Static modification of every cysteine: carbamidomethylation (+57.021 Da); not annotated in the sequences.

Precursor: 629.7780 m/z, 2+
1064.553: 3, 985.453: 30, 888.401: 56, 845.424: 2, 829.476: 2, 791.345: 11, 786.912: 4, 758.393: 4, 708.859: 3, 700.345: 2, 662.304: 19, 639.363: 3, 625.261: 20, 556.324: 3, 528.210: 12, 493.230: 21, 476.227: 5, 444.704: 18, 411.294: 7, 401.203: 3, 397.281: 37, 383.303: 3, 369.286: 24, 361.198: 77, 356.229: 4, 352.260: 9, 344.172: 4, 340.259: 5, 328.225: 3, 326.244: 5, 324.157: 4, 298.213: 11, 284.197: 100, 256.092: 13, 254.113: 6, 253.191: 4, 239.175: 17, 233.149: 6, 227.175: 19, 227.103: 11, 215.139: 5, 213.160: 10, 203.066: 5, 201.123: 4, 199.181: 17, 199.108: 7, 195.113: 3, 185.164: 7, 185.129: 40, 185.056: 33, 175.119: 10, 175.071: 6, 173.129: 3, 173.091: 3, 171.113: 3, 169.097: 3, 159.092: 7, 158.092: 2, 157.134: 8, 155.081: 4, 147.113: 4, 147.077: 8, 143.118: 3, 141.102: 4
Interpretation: DSAPPEWDWR, very strong, 99%
PTMs: none | Bonds covered: 8 of 9 | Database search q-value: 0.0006 | Residues the ladder does not order: D1-S2
Explained peaks:
1064.553: 3 = ?, 985.453: 30 = y7+, 888.401: 56 = y6+, 845.424: 2 = ?, 829.476: 2 = ?, 791.345: 11 = y5+, 786.912: 4 = ?, 758.393: 4 = ?, 708.859: 3 = ?, 700.345: 2 = ?, 662.304: 19 = y4+, 639.363: 3 = ?, 625.261: 20 = int. PPEWD, 556.324: 3 = ?, 528.210: 12 = int. PEWD, 493.230: 21 = y7++, 476.227: 5 = y3+, 444.704: 18 = y6++, 411.294: 7 = ?, 401.203: 3 = ?, 397.281: 37 = ?, 383.303: 3 = ?, 369.286: 24 = ?, 361.198: 77 = y2+, 356.229: 4 = ?, 352.260: 9 = ?, 344.172: 4 = y2-NH3+, 340.259: 5 = ?, 328.225: 3 = ?, 326.244: 5 = ?, 324.157: 4 = int. PPE, 298.213: 11 = ?, 284.197: 100 = ?, 256.092: 13 = b3-H2O+, 254.113: 6 = ?, 253.191: 4 = ?, 239.175: 17 = ?, 233.149: 6 = ?, 227.175: 19 = ?, 227.103: 11 = int. PE, 215.139: 5 = ?, 213.160: 10 = ?, 203.066: 5 = b2+, 201.123: 4 = ?, 199.181: 17 = ?, 199.108: 7 = int. PE-CO, 195.113: 3 = int. PP, 185.164: 7 = ?, 185.129: 40 = ?, 185.056: 33 = b2-H2O+, 175.119: 10 = y1+, 175.071: 6 = a2+, 173.129: 3 = ?, 173.091: 3 = ?, 171.113: 3 = ?, 169.097: 3 = int. AP, 159.092: 7 = immonium W, 158.092: 2 = y1-NH3+, 157.134: 8 = ?, 155.081: 4 = ?, 147.113: 4 = ?, 147.077: 8 = ?, 143.118: 3 = ?, 141.102: 4 = int. AP-CO

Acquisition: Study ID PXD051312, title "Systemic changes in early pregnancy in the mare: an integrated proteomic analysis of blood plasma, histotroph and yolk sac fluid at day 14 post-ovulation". In terms of species, the sample is from Equus caballus. Digestion enzyme: trypsin. Fragmentation was done with HCD.